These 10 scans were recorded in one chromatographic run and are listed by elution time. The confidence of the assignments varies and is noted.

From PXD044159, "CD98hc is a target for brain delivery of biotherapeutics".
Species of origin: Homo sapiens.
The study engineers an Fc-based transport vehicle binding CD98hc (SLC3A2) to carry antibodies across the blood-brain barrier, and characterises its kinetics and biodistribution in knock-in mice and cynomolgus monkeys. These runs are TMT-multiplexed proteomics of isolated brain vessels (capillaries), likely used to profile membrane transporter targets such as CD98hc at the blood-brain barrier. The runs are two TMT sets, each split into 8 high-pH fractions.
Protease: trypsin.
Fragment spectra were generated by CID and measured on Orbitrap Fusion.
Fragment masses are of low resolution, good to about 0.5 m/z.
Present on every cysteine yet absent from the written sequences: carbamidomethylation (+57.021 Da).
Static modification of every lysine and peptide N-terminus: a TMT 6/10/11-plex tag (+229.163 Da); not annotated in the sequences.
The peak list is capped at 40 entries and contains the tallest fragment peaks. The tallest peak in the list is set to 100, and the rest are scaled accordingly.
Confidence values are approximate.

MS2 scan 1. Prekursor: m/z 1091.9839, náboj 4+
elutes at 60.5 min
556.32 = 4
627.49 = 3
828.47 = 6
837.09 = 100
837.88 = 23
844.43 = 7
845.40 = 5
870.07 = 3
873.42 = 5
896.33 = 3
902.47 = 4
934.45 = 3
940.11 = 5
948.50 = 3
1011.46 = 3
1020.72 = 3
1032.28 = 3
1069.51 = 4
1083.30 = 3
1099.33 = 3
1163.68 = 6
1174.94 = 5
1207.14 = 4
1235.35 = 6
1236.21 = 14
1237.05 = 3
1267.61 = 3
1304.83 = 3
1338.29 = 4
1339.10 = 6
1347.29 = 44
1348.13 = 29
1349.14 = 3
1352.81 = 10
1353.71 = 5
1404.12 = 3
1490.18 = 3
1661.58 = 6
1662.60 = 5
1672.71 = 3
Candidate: GVGLAGCPSACQCNPHGSYGGTCDPATGQCSCRPGVGGLR
Estimated probability: 0.90
Modified residues: only the fixed ones
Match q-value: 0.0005
Fragment annotation: 1672.71: y16, 837.09: y16++, 1163.68: y22++, 1207.14: y23++, 1352.81: y26++, 556.32: b4, 627.49: b5, 844.43: b7, 1661.58: b14, 948.50: b16++, 1347.29: b24++, 845.40: b7 iso1, 1662.60: b14 iso1

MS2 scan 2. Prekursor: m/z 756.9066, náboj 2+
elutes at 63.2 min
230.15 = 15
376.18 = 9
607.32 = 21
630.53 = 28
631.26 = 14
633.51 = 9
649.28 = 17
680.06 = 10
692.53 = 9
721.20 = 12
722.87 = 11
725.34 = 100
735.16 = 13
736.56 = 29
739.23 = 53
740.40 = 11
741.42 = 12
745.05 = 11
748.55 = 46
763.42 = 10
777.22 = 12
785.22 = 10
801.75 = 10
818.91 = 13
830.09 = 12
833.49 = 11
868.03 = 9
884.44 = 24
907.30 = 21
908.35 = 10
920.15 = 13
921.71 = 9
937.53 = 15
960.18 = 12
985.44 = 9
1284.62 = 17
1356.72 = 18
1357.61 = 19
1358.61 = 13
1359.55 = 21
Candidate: AFQCAVCAK
Estimated probability: 0.95
Modified residues: only the fixed ones
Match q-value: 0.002
Fragment annotation: 376.18: y1, 607.32: y3, 777.22: y5, 937.53: y6, 736.56: b4

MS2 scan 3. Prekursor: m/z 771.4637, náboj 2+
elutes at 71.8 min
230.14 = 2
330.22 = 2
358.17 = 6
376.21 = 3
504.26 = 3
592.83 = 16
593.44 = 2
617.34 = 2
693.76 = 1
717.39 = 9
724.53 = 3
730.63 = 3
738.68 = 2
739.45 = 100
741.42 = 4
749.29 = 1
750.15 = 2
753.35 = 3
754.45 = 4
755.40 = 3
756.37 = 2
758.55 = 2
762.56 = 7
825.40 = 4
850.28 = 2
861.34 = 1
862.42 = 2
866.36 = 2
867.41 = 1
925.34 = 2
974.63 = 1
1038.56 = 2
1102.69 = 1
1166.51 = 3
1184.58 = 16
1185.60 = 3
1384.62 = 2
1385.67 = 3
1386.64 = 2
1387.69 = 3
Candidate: AM[Oxidation]INLHIQK
Estimated probability: 0.85
Modified residues: oxidation on M2
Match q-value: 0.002
Fragment annotation: 376.21: y1, 504.26: y2, 617.34: y3, 754.45: y4, 1038.56: b7, 1166.51: b8, 358.17: y1-H2O, 762.56: precursor-H2O++

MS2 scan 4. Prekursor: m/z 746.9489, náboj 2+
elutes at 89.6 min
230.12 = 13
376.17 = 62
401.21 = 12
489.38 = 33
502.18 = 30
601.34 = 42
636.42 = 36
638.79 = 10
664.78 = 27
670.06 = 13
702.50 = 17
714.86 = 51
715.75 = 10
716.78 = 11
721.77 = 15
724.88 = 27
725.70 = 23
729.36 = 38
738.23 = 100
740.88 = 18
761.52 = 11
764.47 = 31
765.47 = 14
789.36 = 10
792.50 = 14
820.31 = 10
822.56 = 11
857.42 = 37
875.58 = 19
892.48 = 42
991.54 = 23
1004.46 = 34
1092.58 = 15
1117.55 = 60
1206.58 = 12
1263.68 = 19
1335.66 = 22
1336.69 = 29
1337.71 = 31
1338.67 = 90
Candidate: GNTVQQFLK
Estimated probability: 0.99
Modified residues: only the fixed ones
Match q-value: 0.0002
Fragment annotation: 376.17: y1, 489.38: y2, 636.42: y3, 764.47: y4, 892.48: y5, 991.54: y6, 1092.58: y7, 1206.58: y8, 401.21: b2, 502.18: b3, 601.34: b4, 729.36: b5, 857.42: b6, 1004.46: b7, 1117.55: b8, 738.23: precursor-H2O++, 765.47: y4 iso1

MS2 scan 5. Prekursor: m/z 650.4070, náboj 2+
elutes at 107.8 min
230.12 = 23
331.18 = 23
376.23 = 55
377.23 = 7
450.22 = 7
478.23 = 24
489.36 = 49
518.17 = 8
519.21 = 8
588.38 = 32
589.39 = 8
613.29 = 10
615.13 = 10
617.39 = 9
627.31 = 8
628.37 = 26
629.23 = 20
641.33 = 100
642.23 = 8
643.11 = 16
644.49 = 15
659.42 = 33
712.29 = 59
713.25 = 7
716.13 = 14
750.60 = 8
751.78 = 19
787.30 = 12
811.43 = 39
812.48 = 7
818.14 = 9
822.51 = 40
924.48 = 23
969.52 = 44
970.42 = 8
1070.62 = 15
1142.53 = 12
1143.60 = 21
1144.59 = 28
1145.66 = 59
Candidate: TFYAVLK
Estimated probability: 0.99
Modified residues: only the fixed ones
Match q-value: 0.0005
Fragment annotation: 376.23: y1, 489.36: y2, 588.38: y3, 659.42: y4, 822.51: y5, 969.52: y6, 331.18: b1, 478.23: b2, 712.29: b4, 811.43: b5, 924.48: b6, 450.22: a2, 613.29: a3, 377.23: y1 iso1, 589.39: y3 iso1, 713.25: b4 iso1, 812.48: b5 iso1, 970.42: y6 iso1

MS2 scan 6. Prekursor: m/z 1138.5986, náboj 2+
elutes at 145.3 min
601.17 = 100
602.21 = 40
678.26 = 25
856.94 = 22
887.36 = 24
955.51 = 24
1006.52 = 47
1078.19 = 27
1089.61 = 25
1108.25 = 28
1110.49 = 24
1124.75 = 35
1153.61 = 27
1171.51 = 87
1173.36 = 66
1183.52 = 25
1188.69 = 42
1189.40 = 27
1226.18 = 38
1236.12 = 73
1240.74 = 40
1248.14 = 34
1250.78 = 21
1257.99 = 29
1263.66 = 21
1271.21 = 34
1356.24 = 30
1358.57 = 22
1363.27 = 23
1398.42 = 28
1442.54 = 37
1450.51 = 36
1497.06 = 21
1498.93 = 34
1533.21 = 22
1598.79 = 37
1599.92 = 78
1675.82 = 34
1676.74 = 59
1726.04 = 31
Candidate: MVSMPQTTAGTILDGVNVGR
Estimated probability: 0.60
Fragment annotation: 601.17: y6, 1171.51: y12, 1598.79: y16, 678.26: b4, 1675.82: b14, 1153.61: y12-H2O, 602.21: y6 iso1

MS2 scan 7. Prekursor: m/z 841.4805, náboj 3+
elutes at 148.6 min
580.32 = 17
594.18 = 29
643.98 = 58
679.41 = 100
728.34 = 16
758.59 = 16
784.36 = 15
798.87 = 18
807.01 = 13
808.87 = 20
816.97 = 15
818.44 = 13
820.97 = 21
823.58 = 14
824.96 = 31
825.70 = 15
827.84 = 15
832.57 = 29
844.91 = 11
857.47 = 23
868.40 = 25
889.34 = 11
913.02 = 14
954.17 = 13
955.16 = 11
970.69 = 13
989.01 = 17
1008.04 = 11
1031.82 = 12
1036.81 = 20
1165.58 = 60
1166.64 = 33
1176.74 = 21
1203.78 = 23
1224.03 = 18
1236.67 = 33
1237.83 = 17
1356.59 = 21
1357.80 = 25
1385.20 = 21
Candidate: KDEWGLVAPISPGPLTPMR
Estimated probability: 0.90
Modified residues: only the fixed ones
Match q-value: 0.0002
Fragment annotation: 868.40: y8, 1165.58: y11, 1236.67: y12, 643.98: b7++, 1357.80: b8, 679.41: b8++, 728.34: b9++, 784.36: b10++, 827.84: b11++, 1166.64: y11 iso1, 1237.83: y12 iso1

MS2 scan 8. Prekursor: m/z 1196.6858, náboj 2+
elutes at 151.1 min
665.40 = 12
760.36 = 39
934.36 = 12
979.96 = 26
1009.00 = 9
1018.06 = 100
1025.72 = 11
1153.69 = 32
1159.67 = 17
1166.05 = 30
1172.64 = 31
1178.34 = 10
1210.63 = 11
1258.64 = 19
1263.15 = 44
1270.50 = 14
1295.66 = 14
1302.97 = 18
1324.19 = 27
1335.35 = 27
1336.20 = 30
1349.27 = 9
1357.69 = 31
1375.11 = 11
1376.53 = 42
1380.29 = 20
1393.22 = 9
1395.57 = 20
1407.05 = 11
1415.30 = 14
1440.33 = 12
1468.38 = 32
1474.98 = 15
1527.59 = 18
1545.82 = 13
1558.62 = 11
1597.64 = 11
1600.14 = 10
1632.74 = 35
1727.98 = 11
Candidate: QPPLVTGISPNEGIPWTK
Estimated probability: 0.90
Modified residues: only the fixed ones
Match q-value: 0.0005
Fragment annotation: 760.36: y4, 1270.50: y9, 1357.69: y10, 1527.59: y12, 1727.98: y14, 1018.06: y17++, 665.40: b4, 1632.74: b14

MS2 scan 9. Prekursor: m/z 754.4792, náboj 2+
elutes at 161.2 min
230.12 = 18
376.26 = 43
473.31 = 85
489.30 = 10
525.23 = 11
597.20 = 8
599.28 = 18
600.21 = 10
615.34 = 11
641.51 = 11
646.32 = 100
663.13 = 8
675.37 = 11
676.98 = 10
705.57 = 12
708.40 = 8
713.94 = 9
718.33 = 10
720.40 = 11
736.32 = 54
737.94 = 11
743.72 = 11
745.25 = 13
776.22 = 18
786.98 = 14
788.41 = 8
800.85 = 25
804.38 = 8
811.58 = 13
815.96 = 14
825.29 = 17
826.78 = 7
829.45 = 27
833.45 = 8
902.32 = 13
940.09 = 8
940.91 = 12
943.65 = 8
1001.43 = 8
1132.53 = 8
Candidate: TFELISVIK
Estimated probability: 0.90
Not ruled out: LFMVLWLK (confidence 0.10)
The evidence is split between these peptides.
Modified residues: only the fixed ones
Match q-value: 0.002
Fragment annotation (first sequence): 376.26: y1, 489.30: y2, 675.37: y4, 788.41: y5, 720.40: b4, 833.45: b5, 1132.53: b8, 1001.43: b7-H2O

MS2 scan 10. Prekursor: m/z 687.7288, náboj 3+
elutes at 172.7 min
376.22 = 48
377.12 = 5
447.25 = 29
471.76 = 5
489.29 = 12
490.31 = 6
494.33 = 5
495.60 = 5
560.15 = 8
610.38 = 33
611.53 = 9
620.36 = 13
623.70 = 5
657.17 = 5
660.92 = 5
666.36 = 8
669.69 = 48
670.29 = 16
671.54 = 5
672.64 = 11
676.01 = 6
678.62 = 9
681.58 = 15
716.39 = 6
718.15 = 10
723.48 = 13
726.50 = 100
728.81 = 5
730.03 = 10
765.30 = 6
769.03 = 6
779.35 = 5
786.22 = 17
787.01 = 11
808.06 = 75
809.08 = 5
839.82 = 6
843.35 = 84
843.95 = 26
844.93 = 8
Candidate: FSYSDPSIIVLYAK
Estimated probability: 0.90
Modified residues: only the fixed ones
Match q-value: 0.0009
Fragment annotation: 376.22: y1, 447.25: y2, 610.38: y3, 723.48: y4, 718.15: y11++, 620.36: b9++, 669.69: b10++, 726.50: b11++, 808.06: b12++, 843.35: b13++ or y13++, 611.53: y3 iso1